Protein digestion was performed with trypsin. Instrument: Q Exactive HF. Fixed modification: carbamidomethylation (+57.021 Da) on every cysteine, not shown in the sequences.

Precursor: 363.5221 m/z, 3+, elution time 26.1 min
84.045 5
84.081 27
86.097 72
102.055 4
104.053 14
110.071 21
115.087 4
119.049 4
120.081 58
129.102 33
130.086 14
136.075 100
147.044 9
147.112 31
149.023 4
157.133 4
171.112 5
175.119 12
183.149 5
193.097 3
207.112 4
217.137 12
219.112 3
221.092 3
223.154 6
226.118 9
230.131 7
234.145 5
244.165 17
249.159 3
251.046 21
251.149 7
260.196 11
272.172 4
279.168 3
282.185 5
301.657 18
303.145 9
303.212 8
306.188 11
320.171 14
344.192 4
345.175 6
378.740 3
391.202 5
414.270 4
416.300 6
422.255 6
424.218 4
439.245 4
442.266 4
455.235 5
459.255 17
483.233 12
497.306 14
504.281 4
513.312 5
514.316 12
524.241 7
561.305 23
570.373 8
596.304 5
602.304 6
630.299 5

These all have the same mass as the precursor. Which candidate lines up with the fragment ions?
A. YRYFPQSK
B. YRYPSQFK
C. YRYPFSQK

Chosen: A (YRYFPQSK). Matched b and y fragment ions: 7 for A, 3 for B and 3 for C.

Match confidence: 99%
Ion assignments: Imm-Q-NH3 84.045; Imm-K-NH3 84.081; Imm-F 120.081; y1-H2O 129.102; y1-NH3 130.086; Imm-Y 136.075; y1 147.112; y4^2+ 230.131; y2 234.145; b2-NH3 303.145; b2 320.171; y3-H2O 344.192; y3-NH3 345.175; a3 455.235; y4 459.255; b3 483.233; a4 602.304; b4 630.299